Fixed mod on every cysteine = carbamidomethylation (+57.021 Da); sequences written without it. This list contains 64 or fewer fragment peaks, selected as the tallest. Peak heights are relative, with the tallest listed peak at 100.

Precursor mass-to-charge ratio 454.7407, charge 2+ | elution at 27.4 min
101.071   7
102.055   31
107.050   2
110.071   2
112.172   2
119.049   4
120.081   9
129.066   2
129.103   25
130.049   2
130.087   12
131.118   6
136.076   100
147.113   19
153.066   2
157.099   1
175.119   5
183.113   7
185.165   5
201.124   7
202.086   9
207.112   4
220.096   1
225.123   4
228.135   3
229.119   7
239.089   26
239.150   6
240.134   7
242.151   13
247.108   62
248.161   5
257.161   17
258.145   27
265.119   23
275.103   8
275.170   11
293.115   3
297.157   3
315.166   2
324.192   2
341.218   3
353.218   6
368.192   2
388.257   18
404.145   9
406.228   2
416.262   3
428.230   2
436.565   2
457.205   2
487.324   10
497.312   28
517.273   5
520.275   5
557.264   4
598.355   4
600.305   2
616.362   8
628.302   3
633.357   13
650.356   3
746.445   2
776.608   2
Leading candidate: EYEVLQK
P(correct): 99%
Calculated mass: 907.4651 Da; Precursor error: +1.9 ppm; Bond coverage: 5 of 6; Residues whose order the peaks leave open: E1-Y2
Ion assignments: 147.113 (y(1)) | 275.170 (y(2)) | 388.257 (y(3)) | 487.324 (y(4)) | 616.362 (y(5)) | 293.115 (b(2)) | 129.103 (y(1)-18) | 130.087 (y(1)-17) | 257.161 (y(2)-18) | 258.145 (y(2)-17) | 598.355 (y(5)-18) | 275.103 (b(2)-18) | 404.145 (b(3)-18) | 102.055 (a(1)) | 265.119 (a(2)) | 201.124 (internal EV-28) | 229.119 (internal EV) | 242.151 (internal LQ) | 341.218 (internal VLQ) | 101.071 (Q immonium) | 136.076 (Y immonium)
Probably mixed in: YILNSATK, 2+, precursor 455.26. Ions: 248.161 (y(2)) | 406.228 (y(4)) | 520.275 (y(5)) | 633.357 (y(6)) | 746.445 (y(7))

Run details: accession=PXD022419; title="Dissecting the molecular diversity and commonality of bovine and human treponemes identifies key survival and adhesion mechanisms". Sample details: organism: Treponema pedis; material: cell pellet. The proteins underwent trypsin digestion. Spectra were acquired on Q Exactive.